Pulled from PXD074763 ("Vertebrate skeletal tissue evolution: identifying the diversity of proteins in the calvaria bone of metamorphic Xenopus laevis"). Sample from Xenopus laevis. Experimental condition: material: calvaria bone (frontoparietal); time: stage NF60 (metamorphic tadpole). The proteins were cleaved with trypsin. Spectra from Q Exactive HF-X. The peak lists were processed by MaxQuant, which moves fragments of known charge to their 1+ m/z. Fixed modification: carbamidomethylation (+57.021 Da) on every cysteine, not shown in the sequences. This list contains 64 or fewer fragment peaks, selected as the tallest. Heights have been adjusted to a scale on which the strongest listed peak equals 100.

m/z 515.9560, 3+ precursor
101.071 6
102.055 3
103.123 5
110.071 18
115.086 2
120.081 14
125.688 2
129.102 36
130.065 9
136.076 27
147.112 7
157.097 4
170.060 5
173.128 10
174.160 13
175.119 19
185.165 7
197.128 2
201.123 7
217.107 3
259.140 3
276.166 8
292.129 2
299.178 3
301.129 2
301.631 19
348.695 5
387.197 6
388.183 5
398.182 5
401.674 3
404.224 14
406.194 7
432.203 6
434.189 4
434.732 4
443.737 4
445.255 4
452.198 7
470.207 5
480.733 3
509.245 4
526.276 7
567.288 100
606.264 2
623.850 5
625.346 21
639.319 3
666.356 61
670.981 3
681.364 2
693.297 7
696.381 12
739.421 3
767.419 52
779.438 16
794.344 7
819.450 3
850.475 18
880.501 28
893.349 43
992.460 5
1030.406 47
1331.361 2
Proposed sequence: KPWNVAALVYQTR
Reliability: 99%
Chemical formula: C72H112N20O18; Calculated monoisotopic mass: 1544.8463 Da; Backbone bonds with an ion: 9 of 12; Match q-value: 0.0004; Residues whose order the peaks leave open: K1-N4
Peak labels: 101.071 -> imm Q | 136.076 -> imm Y | 175.119 -> y1 | 259.140 -> y2-NH3 | 276.166 -> y2 | 292.129 -> internal-YQ | 301.129 -> internal-WN | 348.695 -> b6++ | 387.197 -> y3-NH3 | 398.182 -> internal-PWN | 404.224 -> y3 | 509.245 -> b4-NH3 | 526.276 -> b4 | 567.288 -> y4 | 625.346 -> b5 | 639.319 -> internal-PWNVAA | 666.356 -> y5 | 696.381 -> b6 | 739.421 -> a7 | 767.419 -> b7 | 779.438 -> y6 | 850.475 -> y7 | 880.501 -> b8